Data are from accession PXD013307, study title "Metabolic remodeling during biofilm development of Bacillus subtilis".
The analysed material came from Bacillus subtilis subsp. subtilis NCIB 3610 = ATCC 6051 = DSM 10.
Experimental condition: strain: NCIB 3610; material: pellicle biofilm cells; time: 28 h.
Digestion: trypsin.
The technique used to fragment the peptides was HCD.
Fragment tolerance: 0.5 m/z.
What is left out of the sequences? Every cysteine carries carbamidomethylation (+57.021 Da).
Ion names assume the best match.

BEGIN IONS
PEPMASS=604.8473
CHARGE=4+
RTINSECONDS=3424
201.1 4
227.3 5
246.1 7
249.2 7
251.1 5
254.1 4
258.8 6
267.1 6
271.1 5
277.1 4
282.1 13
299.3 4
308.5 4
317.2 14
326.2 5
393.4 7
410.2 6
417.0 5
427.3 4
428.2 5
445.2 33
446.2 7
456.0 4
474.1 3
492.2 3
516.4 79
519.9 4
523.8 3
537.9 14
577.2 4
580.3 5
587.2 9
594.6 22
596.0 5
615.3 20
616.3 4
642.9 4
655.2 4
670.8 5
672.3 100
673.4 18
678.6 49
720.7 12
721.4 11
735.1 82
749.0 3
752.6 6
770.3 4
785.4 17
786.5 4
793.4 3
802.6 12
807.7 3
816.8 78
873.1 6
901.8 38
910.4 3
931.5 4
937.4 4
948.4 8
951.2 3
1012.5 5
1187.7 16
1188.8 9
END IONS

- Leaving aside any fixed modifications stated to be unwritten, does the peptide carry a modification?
  None to report.

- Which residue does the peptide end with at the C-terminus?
  Residue: arginine (R).

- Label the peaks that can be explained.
  m/z 246.1: y2
m/z 317.2: y3
m/z 326.2: a4
m/z 427.3: y4-18
m/z 428.2: y4-17
m/z 445.2: y4
m/z 446.2: y4 M+1
m/z 516.4: y5
m/z 537.9: b10^2+
m/z 594.6: b11^2+
m/z 615.3: y6
m/z 616.3: y6 M+1
m/z 642.9: b12^2+
m/z 672.3: y7
m/z 673.4: y7 M+1
m/z 678.6: b13^2+
m/z 720.7: y20^3+
m/z 735.1: b14^2+
m/z 785.4: y8
m/z 786.5: y8 M+1
m/z 816.8: b15^2+
m/z 873.1: b16^2+
m/z 901.8: b17^2+
m/z 931.5: y9-17
m/z 937.4: b9
m/z 948.4: y9
m/z 951.2: b18^2+
m/z 1187.7: b11
m/z 1188.8: b11 M+1

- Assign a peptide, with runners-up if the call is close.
  GAKPNGWLLHIPAIYLGVAQAAR (99%)

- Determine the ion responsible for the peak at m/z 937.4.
  m/z 937.4 is assigned as b9, that is, the first 9 residues (GAKPNGWLL), charge 1+.

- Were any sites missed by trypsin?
  Missed cleavages: none.

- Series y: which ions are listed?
  y2, y3, y4, y5, y6, y7, y8, y9 and y20.